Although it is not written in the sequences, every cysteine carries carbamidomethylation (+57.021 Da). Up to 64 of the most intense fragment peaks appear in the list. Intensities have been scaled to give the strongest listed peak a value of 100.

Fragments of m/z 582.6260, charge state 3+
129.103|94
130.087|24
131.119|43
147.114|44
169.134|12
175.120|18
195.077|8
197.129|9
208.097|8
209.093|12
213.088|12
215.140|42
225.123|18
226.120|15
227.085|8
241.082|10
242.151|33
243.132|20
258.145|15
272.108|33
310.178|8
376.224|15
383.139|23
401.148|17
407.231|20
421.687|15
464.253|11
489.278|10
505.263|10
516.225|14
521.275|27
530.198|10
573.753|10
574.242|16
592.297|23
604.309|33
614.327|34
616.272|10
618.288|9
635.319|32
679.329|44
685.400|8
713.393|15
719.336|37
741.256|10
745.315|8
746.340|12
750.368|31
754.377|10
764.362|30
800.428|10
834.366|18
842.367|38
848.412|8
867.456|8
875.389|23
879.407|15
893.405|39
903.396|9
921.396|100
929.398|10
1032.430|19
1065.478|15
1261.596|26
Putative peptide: LENKPVGEEASSETQK (firm, 99%)
Theoretical neutral mass: 1744.8479 Da | Explained intensity: 33% | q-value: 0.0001 | Measured neutral mass: 1744.856 Da | Order not shown by the fragments: L1-E2, N3-K4, P5-V6, G7-E8, T14-Q15
Annotation:
129.103|94 y1-H2O+
130.087|24 y1-NH3+
131.119|43 ?
147.114|44 y1+
169.134|12 ?
175.120|18 ?
195.077|8 ?
197.129|9 ?
208.097|8 ?
209.093|12 ?
213.088|12 ?
215.140|42 a2+
225.123|18 b2-H2O+
226.120|15 ?
227.085|8 ?
241.082|10 ?
242.151|33 ?
243.132|20 b2+
258.145|15 y2-NH3+
272.108|33 ?
310.178|8 ?
376.224|15 y3+
383.139|23 ?
401.148|17 ?
407.231|20 ?
421.687|15 ?
464.253|11 ?
489.278|10 ?
505.263|10 y4+
516.225|14 ?
521.275|27 ?
530.198|10 ?
573.753|10 ?
574.242|16 ?
592.297|23 y5+
604.309|33 ?
614.327|34 ?
616.272|10 ?
618.288|9 ?
635.319|32 ?
679.329|44 y6+
685.400|8 ?
713.393|15 ?
719.336|37 ?
741.256|10 ?
745.315|8 ?
746.340|12 ?
750.368|31 y7+
754.377|10 ?
764.362|30 ?
800.428|10 ?
834.366|18 ?
842.367|38 ?
848.412|8 ?
867.456|8 b8+
875.389|23 ?
879.407|15 y8+
893.405|39 ?
903.396|9 ?
921.396|100 ?
929.398|10 ?
1032.430|19 ?
1065.478|15 y10+
1261.596|26 y12+

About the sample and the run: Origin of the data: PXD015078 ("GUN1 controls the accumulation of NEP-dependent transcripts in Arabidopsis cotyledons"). The sample comes from Arabidopsis thaliana. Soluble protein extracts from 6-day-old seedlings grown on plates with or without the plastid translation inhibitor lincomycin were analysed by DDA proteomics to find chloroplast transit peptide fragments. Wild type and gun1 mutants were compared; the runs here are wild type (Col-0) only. Conditions of this sample: strain: Col-0; genotype: wild type; material: seedlings (cotyledons); treatment: none (no lincomycin); time: 6 days after sowing; extract: soluble protein fraction. The protein sample was treated with trypsin for digestion. Tandem mass spectra were obtained on Q Exactive.